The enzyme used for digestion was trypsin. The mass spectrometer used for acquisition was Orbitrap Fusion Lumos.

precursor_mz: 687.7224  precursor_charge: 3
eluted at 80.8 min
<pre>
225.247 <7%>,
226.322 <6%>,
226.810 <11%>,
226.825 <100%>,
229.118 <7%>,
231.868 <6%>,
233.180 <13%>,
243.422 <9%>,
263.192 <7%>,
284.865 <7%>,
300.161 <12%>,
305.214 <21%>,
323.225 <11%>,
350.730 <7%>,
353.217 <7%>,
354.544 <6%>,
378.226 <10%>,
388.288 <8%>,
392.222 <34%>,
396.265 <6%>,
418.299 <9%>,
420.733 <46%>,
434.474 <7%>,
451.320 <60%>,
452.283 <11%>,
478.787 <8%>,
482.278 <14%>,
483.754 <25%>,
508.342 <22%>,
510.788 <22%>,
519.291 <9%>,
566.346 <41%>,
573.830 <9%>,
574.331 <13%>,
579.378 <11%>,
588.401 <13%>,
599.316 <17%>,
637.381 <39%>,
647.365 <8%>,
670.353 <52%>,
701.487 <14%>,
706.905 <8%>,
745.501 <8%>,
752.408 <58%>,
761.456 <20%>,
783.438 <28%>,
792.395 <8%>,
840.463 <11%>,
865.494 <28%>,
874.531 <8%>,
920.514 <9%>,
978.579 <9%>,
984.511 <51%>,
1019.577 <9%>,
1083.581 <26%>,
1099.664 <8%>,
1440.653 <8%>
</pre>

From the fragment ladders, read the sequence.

At charge 3+, a precursor m/z of 687.7224 gives a neutral mass of 2060.145 Da.

y series (read from the C-terminus; start 19.018, water plus a proton):
y1 451.320: +432.302 = K(+304.21)
y2 566.346: +115.026 = D
y3 637.381: +71.035 = A
y4 752.408: +115.027 = D
y5 865.494: +113.086 = L/I
y6 978.579: +113.085 = L/I
Step from the last y ion to MH+: 1082.57 = an unread stretch

b series, read from the N-terminus, starting from a proton (1.007):
b1 452.283: +451.276 = F with the terminal +304.21
b2 599.316: +147.033 = M(+15.99)
b3 670.353: +71.037 = A
b4 783.438: +113.085 = L/I
b5 840.463: +57.025 = G
b7 984.511: +144.048 = a gap that fits G + S (order open)
b8 1083.581: +99.070 = V

So far the sequence reads [TMTpro]-FM[Oxidation]ALG[144.048]VLLDADK[TMTpro], with masses in place of the unread parts. I and L are not distinguished.

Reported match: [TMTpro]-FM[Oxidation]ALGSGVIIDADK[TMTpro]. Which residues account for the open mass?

144.048: SG, 144.053 by calculation
The whole peptide comes to 2060.147 Da, against 2060.145 measured.

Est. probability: 99%
Interpreted peaks: 229.118 is ID internal, 305.214 is tag ion, 451.320 is y1, 452.283 is b1, 566.346 is y2, 599.316 is b2, 637.381 is y3, 670.353 is b3, 752.408 is y4, 783.438 is b4, 840.463 is b5, 865.494 is y5, 920.514 is b7-CH4SO, 978.579 is y6, 984.511 is b7, 1019.577 is b8-CH4SO, 1083.581 is b8